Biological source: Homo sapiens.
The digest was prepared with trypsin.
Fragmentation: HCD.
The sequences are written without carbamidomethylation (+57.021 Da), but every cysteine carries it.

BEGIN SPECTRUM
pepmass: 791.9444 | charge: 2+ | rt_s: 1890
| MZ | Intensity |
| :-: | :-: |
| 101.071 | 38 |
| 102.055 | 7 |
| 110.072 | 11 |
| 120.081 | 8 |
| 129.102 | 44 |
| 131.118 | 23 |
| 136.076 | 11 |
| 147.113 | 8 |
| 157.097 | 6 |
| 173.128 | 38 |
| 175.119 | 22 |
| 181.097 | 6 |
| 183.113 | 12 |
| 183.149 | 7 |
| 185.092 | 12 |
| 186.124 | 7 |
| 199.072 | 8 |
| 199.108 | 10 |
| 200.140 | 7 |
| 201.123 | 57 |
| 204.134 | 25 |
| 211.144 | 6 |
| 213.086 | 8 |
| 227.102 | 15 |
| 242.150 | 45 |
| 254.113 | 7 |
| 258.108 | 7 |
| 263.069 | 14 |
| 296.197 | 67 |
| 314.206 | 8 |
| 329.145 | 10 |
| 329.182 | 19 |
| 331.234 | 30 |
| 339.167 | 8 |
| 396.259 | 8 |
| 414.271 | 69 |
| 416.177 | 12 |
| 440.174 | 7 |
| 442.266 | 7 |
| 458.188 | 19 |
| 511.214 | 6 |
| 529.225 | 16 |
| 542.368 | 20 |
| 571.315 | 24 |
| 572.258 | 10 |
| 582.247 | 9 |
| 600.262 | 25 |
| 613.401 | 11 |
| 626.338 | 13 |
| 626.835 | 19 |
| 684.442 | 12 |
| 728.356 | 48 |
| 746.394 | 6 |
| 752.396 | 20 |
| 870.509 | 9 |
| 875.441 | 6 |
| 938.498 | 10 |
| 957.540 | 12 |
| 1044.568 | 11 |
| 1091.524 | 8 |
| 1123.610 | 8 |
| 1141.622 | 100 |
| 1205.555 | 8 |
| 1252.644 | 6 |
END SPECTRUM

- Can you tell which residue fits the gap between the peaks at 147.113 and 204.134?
  Gap of 57.021 observed, consistent with residue mass 57.021 for glycine (G).

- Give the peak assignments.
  [(147.113, "y1"), (204.134, "y2"), (414.271, "y4"), (542.368, "y5"), (613.401, "y6"), (684.442, "y7"), (870.509, "y9"), (957.540, "y10"), (1044.568, "y11"), (1141.622, "y12"), (571.315, "y12^2"), (201.123, "b2"), (314.206, "b3"), (442.266, "b4"), (129.102, "y1-H2O"), (186.124, "y2-H2O"), (396.259, "y4-H2O"), (1123.610, "y12-H2O"), (1252.644, "y13-NH3"), (626.338, "y13-H2O^2"), (626.835, "y13-NH3^2"), (183.113, "b2-H2O"), (296.197, "b3-H2O"), (752.396, "b8-H2O"), (173.128, "a2"), (157.097, "int PS-CO"), (183.149, "int PL-CO"), (185.092, "int PS"), (200.140, "int AK"), (211.144, "int PL"), (242.150, "int LQ"), (258.108, "int GEA"), (329.145, "int PSSG"), (329.182, "int SLQ"), (458.188, "int PSSGE"), (529.225, "int PSSGEA"), (101.071, "imm. Q"), (102.055, "imm. E")]

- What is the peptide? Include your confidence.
  1. LSLQPSSGEAAKPLGK 99%

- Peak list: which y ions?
  y1, y2, y4, y5, y6, y7, y9, y10, y11 and y12.

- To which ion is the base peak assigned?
  The peak at m/z 1141.622 belongs to y12, i.e. the last 12 residues (PSSGEAAKPLGK), charge 1+.

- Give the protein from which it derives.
  Pro-interleukin-16 (IL16, Q14005), residues 862 to 877.

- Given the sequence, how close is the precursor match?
  The computed m/z is 791.9436; the error is therefore +1.0 ppm.